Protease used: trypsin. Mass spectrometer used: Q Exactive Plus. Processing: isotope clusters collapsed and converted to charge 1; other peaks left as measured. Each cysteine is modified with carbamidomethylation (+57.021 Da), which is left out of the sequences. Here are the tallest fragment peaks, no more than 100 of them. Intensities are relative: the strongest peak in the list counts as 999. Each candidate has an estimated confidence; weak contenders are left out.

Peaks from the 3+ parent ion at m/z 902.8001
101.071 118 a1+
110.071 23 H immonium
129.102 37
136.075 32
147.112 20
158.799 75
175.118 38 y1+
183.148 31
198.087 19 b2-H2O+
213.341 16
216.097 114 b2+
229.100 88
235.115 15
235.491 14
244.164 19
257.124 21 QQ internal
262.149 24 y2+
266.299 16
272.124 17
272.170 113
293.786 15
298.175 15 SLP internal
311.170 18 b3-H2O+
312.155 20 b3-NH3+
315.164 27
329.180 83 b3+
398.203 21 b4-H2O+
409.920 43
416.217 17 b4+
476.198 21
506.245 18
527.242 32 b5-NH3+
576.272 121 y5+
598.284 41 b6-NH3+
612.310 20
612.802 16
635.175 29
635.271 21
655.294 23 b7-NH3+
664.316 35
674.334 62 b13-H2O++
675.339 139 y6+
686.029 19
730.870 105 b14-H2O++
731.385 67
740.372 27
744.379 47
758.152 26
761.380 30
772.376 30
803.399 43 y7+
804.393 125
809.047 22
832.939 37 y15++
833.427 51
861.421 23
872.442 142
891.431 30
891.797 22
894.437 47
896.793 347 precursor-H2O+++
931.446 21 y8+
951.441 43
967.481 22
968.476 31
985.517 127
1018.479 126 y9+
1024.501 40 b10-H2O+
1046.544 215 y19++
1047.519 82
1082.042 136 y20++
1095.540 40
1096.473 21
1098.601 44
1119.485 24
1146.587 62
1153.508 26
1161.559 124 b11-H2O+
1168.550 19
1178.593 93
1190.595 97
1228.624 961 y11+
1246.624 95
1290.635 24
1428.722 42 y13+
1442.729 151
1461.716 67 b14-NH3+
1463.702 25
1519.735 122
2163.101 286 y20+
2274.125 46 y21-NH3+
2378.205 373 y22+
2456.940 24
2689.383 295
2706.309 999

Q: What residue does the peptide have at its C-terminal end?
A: Arginine [R].

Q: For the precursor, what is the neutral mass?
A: Neutral mass = 3 × (m/z − 1.00728) = 2705.378 Da.

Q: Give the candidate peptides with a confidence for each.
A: QSLSQAGEQIHVSLPLSQQVANESR
ID confidence: 99%
Alternative assignments: none found

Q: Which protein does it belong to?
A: Isoform 2 of Oxysterol-binding protein-related protein 6 (OSBPL6, Q9BZF3-2), residues 425 to 449 (other genes whose proteins hold it: 1).